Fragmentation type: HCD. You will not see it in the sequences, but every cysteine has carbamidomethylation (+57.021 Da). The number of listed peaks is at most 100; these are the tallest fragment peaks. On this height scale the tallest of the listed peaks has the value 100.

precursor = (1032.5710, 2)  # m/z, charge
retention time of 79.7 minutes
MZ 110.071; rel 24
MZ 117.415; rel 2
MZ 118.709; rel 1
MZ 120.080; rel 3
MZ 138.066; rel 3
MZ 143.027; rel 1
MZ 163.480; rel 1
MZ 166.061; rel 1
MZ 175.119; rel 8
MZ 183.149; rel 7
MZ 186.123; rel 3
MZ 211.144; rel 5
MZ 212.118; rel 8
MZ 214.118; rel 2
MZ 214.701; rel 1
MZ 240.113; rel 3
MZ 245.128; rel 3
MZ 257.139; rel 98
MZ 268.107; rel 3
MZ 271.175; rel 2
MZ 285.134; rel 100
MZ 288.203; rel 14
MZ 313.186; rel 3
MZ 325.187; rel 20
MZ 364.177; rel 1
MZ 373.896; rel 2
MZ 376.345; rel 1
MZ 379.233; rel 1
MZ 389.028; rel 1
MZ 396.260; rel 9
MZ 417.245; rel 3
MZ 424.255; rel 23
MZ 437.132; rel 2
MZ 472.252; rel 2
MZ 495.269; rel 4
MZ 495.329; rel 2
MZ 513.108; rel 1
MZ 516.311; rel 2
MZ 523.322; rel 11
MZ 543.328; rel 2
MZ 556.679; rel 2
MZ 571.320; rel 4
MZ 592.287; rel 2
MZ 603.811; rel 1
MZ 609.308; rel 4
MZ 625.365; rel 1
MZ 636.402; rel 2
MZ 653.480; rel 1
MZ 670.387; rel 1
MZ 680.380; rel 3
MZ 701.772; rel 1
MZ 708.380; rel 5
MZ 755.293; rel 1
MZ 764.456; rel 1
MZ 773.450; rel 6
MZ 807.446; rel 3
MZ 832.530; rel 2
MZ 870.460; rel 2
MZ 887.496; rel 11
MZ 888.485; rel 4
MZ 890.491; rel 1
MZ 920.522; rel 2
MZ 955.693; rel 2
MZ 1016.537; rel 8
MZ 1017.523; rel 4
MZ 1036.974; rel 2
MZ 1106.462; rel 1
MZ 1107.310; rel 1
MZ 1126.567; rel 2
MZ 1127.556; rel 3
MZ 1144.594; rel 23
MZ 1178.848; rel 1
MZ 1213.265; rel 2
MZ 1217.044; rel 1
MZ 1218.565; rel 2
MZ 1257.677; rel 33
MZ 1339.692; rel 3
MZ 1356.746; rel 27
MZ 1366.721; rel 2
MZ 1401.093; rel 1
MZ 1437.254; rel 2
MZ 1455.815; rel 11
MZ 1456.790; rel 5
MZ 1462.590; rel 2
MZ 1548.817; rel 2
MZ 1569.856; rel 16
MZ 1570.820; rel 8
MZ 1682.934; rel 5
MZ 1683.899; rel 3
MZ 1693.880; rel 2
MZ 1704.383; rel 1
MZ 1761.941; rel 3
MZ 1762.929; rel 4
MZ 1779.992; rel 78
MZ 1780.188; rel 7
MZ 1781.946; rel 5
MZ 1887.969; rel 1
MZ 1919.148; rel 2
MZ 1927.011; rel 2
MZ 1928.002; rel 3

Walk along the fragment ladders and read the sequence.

The precursor sits at m/z 1032.5710 with charge 2+, so the neutral mass is 2063.127 Da.

The y ions, taken from the C-terminus, build up from water plus a proton (19.018):
y1 175.119: +156.101 = R
y2 288.203: +113.084 = L/I
y3 417.245: +129.042 = E
y4 516.311: +99.066 = V
y? 773.450: +257.139 = a gap that fits E + K, or R + T (order open)
y? 887.496: +114.046 = N
y? 1016.537: +129.041 = E
y? 1144.594: +128.057 = Q
y? 1257.677: +113.083 = L/I
y? 1356.746: +99.069 = V
y? 1455.815: +99.069 = V
y? 1569.856: +114.041 = N
y? 1682.934: +113.078 = L/I
y? 1779.992: +97.058 = P
Delta mass, final y ion to intact peptide (MH+): 284.14 = a gap that fits F + H, or Q + R (order open)

b series | from N-terminus | start H+ (1.007):
b2 285.134: +284.127 = a gap that fits F + H (order open)
b4 495.269: +210.135 = a gap that fits L/I + P (order open)
b5 609.308: +114.039 = N
b6 708.380: +99.072 = V
b7 807.446: +99.066 = V
b? 1548.817: +741.371 = an open gap

Reading, N- to C-terminus: [gap 284.127]PLNVVLQEN[gap 257.139]VELR (unresolved stretches are given as masses). I and L are not distinguished.

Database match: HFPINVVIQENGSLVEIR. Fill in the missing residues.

284.127: HF, 284.127 by calculation
257.139: GSL, 257.138 by calculation
Calculated mass 2063.116 Da; observed 2063.127 Da.

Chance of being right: 99%
Fragment assignments:
m/z 175.119: y1
m/z 288.203: y2
m/z 417.245: y3
m/z 516.311: y4
m/z 773.450: y7
m/z 887.496: y8
m/z 1016.537: y9
m/z 1144.594: y10
m/z 1257.677: y11
m/z 1356.746: y12
m/z 1455.815: y13
m/z 1569.856: y14
m/z 1682.934: y15
m/z 1779.992: y16
m/z 285.134: b2
m/z 495.269: b4
m/z 609.308: b5
m/z 708.380: b6
m/z 807.446: b7
m/z 1548.817: b14
m/z 271.175: y2-NH3
m/z 870.460: y8-NH3
m/z 364.177: b3-H2O
m/z 592.287: b5-NH3
m/z 257.139: a2
m/z 183.149: PI-CO internal
m/z 186.123: NV-CO internal
m/z 211.144: PI internal
m/z 214.118: NV internal
m/z 245.128: FP internal
m/z 313.186: NVV internal
m/z 325.187: PIN internal
m/z 424.255: PINV internal
m/z 472.252: FPIN internal
m/z 523.322: PINVV internal
m/z 110.071: imm. H
m/z 120.080: imm. F